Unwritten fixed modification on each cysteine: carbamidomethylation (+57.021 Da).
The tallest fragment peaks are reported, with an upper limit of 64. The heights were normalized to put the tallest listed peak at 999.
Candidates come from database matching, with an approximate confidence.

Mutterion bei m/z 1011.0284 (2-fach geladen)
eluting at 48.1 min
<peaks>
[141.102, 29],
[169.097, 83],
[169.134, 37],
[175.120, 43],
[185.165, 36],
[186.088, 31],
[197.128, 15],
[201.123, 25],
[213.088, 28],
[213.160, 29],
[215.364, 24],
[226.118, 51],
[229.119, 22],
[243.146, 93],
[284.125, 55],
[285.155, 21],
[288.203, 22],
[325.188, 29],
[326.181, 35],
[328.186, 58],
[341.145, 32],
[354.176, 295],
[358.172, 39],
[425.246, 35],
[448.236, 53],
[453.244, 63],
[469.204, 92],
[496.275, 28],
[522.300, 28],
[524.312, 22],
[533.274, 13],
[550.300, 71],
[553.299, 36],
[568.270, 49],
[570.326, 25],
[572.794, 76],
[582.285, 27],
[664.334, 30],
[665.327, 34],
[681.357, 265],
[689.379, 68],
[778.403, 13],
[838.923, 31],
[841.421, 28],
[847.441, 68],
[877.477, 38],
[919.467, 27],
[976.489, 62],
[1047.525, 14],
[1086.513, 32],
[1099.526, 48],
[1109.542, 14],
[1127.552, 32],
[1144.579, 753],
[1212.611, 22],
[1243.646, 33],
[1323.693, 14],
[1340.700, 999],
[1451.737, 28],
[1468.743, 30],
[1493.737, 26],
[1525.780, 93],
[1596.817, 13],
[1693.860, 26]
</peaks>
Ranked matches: {"VLDPAGQPVPAGTEGAICLR": 0.99}
Chemical formula: C87H145N25O28S | Theoretical neutral mass: 2020.0412 Da | Share of listed intensity explained: 82% | Cleavages seen: 15 of 19 | Protein's organism: Frankia alni | Precursor neutral mass: 2020.042 Da | Order not shown by the fragments: V1-L2, T13-E14, G15-I17
Fragment ions: 175.120 = y1, 288.203 = y2, 448.236 = y3, 689.379 = y6, 919.467 = y8, 976.489 = y9, 1047.525 = y10, 1144.579 = y11, 572.794 = y11^2, 1243.646 = y12, 1340.700 = y13, 1525.780 = y15, 1596.817 = y16, 1693.860 = y17, 847.441 = y17^2, 213.160 = b2, 328.186 = b3, 496.275 = b5, 553.299 = b6, 681.357 = b7, 778.403 = b8, 877.477 = b9, 1127.552 = y11-NH3, 1451.737 = y14-NH3, 838.923 = y17-NH3^2, 664.334 = b7-NH3, 185.165 = a2, 141.102 = internal PA-CO, 169.097 = internal PA, 169.134 = internal PV-CO, 186.088 = internal GQ, 197.128 = internal PV, 201.123 = internal LD-CO, 213.088 = internal DP, 226.118 = internal QP, 229.119 = internal LD, 284.125 = internal DPA, 325.188 = internal QPV, 341.145 = internal DPAG, 354.176 = internal PAGQ, 550.300 = internal PAGQPV

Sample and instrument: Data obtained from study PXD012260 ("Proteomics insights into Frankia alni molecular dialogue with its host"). Material from Frankia alni ACN14a was analysed. Sample details: strain: ACN14a. Protein digestion was performed with trypsin. Spectra were acquired on Q Exactive.